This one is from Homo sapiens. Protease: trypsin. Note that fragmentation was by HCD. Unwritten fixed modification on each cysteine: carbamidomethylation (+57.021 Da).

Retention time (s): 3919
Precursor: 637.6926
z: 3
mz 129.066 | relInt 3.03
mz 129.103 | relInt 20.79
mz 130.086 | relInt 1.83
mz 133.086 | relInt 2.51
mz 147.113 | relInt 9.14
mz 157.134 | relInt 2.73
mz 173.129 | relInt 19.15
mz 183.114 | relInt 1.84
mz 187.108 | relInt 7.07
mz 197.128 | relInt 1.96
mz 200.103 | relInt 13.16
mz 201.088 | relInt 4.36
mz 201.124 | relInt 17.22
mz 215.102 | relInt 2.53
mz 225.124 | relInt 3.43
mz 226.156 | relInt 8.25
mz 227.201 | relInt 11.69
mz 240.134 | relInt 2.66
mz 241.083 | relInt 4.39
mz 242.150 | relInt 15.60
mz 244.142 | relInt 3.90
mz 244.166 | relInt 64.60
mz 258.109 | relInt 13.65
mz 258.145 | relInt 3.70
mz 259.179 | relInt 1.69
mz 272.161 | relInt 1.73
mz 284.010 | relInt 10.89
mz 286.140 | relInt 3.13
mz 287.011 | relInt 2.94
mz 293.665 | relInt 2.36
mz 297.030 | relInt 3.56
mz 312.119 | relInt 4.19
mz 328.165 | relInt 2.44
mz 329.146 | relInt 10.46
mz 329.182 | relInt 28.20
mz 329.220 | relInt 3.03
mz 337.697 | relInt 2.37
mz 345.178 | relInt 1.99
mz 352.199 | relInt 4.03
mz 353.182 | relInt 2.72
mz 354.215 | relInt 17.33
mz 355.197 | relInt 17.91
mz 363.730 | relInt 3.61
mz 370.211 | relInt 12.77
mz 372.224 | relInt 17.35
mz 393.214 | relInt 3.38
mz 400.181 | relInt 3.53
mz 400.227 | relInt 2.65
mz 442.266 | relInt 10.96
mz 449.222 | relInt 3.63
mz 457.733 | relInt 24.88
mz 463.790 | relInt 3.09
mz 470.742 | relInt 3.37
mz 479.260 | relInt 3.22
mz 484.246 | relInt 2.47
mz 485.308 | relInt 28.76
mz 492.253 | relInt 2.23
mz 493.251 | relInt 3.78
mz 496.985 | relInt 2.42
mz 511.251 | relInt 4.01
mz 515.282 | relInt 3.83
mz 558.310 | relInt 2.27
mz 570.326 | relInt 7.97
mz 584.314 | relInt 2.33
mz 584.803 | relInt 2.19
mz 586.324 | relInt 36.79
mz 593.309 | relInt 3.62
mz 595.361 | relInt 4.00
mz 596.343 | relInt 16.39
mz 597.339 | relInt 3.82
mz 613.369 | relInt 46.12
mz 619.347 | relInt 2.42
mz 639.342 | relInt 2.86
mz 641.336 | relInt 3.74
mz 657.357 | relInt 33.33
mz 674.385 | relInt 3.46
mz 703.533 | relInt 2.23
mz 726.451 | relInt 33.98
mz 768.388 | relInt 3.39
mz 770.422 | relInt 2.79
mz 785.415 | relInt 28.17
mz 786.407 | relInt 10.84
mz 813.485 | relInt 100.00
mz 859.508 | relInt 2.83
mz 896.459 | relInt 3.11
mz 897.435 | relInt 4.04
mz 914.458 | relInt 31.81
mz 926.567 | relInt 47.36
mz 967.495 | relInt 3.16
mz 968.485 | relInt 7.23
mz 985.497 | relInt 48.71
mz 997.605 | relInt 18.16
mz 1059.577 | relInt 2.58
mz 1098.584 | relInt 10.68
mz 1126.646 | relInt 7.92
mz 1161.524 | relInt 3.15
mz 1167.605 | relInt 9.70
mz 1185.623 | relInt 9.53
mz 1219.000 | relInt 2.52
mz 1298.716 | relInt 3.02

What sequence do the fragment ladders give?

The neutral mass is 1910.056 Da for the 3+ precursor at m/z 637.6926.

y series, reading in from the C-terminus, initial value water plus a proton (19.018):
y1 147.113: +128.095 = K
y2 244.166: +97.053 = P
y3 372.224: +128.058 = Q
y4 485.308: +113.084 = L/I
y5 613.369: +128.061 = Q
y6 726.451: +113.082 = L/I
y7 813.485: +87.034 = S
y8 926.567: +113.082 = L/I
y9 997.605: +71.038 = A
y10 1126.646: +129.041 = E
From the last y ion up to MH+: 784.42 = a gap, not read here

b ions read from the N-terminal end; the starting point is a proton (1.007):
b2 258.145: +257.138 = possibly E + K, or R + T
b3 345.178: +87.033 = S
b5 515.282: +170.104 = possibly A + V, or G + L/I
b6 586.324: +71.042 = A
b7 657.357: +71.033 = A
b8 785.415: +128.058 = Q
b9 914.458: +129.043 = E
b10 985.497: +71.039 = A
b11 1098.584: +113.087 = L/I
b12 1185.623: +87.039 = S

Combined: [gap 257.138]S[gap 170.104]AAQEALSLQLQPK. These steps give only the mass of each gap. Leu and Ile weigh the same, so both are written L.

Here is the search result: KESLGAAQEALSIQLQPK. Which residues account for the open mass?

KE weighs 257.138, for the gap of 257.138.
LG weighs 170.106, for the gap of 170.104.
Its calculated mass is 1910.047 Da, and the precursor gives 1910.056.

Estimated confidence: confident, 99%
Matched peaks: {"129.066": "internal GA", "129.103": "y1-H2O", "130.086": "y1-NH3", "147.113": "y1", "173.129": "internal SL-CO", "183.114": "internal SL-H2O", "200.103": "internal AQ", "201.088": "internal EA", "201.124": "internal SL", "226.156": "y2-H2O", "240.134": "b2-H2O", "242.150": "internal IQ", "244.166": "y2", "258.109": "internal QE", "258.145": "b2", "272.161": "internal ALS", "293.665": "b6^2", "328.165": "internal GAAQ", "329.146": "internal AQE", "329.182": "b7^2", "345.178": "b3", "354.215": "y3-H2O", "355.197": "y3-NH3", "363.730": "y6^2", "370.211": "internal QLQ", "372.224": "y3", "393.214": "b8^2", "400.181": "internal AAQE", "442.266": "internal LSIQ", "449.222": "b9-NH3^2", "457.733": "b9^2", "463.790": "y8^2", "484.246": "b10-H2O^2", "485.308": "y4", "493.251": "b10^2", "515.282": "b5", "584.803": "b12-NH3^2", "586.324": "b6", "593.309": "b12^2", "596.343": "y5-NH3", "613.369": "y5", "619.347": "y11-NH3^2", "639.342": "b7-H2O", "641.336": "b13-NH3^2", "657.357": "b7", "726.451": "y6", "768.388": "b8-NH3", "770.422": "b15^2", "785.415": "b8", "813.485": "y7", "896.459": "b9-H2O", "897.435": "b9-NH3", "914.458": "b9", "926.567": "y8", "967.495": "b10-H2O", "985.497": "b10", "997.605": "y9", "1098.584": "b11", "1126.646": "y10", "1167.605": "b12-H2O", "1185.623": "b12"}